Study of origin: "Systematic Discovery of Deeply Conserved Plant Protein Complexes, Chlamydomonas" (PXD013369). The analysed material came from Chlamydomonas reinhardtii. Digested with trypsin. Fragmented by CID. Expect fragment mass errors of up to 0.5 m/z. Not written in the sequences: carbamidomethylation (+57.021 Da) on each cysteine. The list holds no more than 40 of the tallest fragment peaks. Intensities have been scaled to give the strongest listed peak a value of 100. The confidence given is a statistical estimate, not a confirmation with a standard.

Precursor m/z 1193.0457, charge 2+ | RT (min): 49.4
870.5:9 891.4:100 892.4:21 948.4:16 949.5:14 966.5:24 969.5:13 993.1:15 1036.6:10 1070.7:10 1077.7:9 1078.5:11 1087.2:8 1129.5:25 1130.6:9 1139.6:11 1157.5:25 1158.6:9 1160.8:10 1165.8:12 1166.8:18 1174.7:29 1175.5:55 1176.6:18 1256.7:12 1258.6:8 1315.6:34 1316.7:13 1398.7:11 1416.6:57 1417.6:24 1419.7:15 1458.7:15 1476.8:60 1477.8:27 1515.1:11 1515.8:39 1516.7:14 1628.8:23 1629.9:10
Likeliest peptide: VVDSPCVLVTGEYGWSANM(+15.99)ER (0.98)
Molecular formula: C102H157N27O35S2 | Matched intensity: 68% | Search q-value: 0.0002 | Protein match: Histidine kinase/HSP90-like ATPase domain-containing protein (CHLRE_09g386750v5, A8J1U1) | Residues: 565-585 | Organism: Chlamydomonas reinhardtii | Measured neutral mass: 2384.077 Da
Peak annotations: 870.5 b8, 891.4 y7-H2O, 948.4 y8-H2O, 966.5 y8, 969.5 b9, 993.1 y17(2+), 1036.6 y18(2+), 1070.7 b10, 1129.5 y9, 1130.6 y9 13C, 1256.7 b12, 1258.6 y10, 1315.6 y11, 1316.7 y11 13C, 1416.6 y12, 1417.6 y12 13C, 1419.7 b13, 1458.7 b14-H2O, 1476.8 b14, 1477.8 b14 13C, 1515.8 y13, 1516.7 y13 13C, 1628.8 y14, 1629.9 y14 13C